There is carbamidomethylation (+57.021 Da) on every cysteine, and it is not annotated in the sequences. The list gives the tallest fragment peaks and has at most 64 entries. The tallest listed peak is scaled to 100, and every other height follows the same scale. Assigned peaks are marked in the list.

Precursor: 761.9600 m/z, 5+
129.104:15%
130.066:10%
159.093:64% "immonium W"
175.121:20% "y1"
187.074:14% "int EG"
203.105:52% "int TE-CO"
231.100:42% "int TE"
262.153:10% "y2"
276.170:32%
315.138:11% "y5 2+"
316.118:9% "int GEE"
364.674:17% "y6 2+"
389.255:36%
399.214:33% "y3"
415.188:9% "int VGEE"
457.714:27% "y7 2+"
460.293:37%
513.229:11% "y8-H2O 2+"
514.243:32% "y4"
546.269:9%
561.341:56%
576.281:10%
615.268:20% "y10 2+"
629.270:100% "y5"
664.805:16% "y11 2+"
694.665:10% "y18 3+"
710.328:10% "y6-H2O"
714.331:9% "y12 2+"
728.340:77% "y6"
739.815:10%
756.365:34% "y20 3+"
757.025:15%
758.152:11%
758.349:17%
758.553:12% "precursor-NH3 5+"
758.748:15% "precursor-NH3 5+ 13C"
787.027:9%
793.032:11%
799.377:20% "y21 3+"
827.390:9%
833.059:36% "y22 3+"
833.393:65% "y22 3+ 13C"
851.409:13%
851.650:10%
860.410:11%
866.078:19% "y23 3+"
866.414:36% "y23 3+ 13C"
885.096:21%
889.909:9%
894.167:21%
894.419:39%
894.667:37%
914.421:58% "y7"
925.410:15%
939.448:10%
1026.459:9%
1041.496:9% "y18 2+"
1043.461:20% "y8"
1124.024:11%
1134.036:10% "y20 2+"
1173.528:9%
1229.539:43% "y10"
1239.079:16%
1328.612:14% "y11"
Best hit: [+42.0106]-WSSTHPRRCVTEGQGDRQPTVVGEEWVDDHSR
Confidence in the match: 99%
PTMs: acetylation on the N-terminus | Chemical formula: C159H241N53O55S | Calculated mass: 3804.7411 Da | Matched intensity: 65% | Backbone bonds with an ion: 16 of 31 | Taxon: Homo sapiens | Measured neutral mass: 3804.764 Da | Order taken from the database: W1-C9, G13-Q14, G15-T20, G23-E24

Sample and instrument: The sample comes from Homo sapiens. Acquired with HCD fragmentation.